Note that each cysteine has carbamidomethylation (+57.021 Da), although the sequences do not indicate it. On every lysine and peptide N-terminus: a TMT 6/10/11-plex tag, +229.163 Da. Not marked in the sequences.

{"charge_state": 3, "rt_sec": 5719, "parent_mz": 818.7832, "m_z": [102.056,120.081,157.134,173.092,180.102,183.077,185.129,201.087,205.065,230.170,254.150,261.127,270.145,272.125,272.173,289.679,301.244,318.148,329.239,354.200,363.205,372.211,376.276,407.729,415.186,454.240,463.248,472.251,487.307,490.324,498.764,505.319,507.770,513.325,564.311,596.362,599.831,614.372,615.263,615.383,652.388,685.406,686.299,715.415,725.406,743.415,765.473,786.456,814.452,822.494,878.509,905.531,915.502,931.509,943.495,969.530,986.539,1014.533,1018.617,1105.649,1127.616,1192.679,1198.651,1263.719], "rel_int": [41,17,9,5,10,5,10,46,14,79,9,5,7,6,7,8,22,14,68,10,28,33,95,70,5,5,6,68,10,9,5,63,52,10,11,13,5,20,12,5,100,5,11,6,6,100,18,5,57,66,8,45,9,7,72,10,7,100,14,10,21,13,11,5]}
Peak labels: 376.276 = y1+ +K, 505.319 = y2+ +E, 652.388 = y3+ +F, 765.473 = y4+ +L, 822.494 = y5+ +G, 969.530 = y6+ +M[+15.9949], 329.239 = b1+ +V, 513.325 = b3+ +PS, 614.372 = b4+ +T, 743.415 = b5+ +E, 814.452 = b6+ +A, 943.495 = b7+ +E, 1014.533 = b8+ +A, 1127.616 = b9+ +L, 1198.651 = b10+ +A, 487.307 = y2-H2O+, 905.531 = y6-CH4SO+, 1018.617 = y7-CH4SO+, 1105.649 = y8-CH4SO+, 1192.679 = y9-CH4SO+, 1263.719 = y10-CH4SO+, 596.362 = b4-H2O+, 725.406 = b5-H2O+, 301.244 = a1+, 715.415 = a5+, 786.456 = a6+, 915.502 = a7+, 986.539 = a8+, 157.134 = internal-AL-CO, 173.092 = internal-EA-CO, 183.077 = internal-EA-H2O, 185.129 = internal-AL, 201.087 = internal-EA, 205.065 = internal-M[+15.9949]G, 261.127 = internal-LM[+15.9949], 272.125 = internal-AEA, 318.148 = internal-LM[+15.9949]G, 415.186 = internal-PSTE, 615.263 = internal-PSTEAE, 102.056 = Imm-E, 120.081 = Imm-F, 230.170 = whole tag
Proposed peptide: VPSTEAEALASSLM[+15.9949]GLFEK
Est. probability: 99%
Alternative assignments: none
Molecular formula: C103[13C]8H182N22[15N]2O35S; Theoretical neutral mass: 2453.3129 Da; Error: +6.0 ppm; Bond coverage: 15 of 18; Protein: Rab GDP dissociation inhibitor beta (Gdi2, Q61598); Stretches of unproven order: P2-S3, S11-L13

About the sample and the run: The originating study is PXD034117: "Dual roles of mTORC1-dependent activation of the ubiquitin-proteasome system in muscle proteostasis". The sample was sourced from Mus musculus. Recorded for this sample: material: skeletal muscle. Digested with trypsin. These spectra were measured on Q Exactive HF.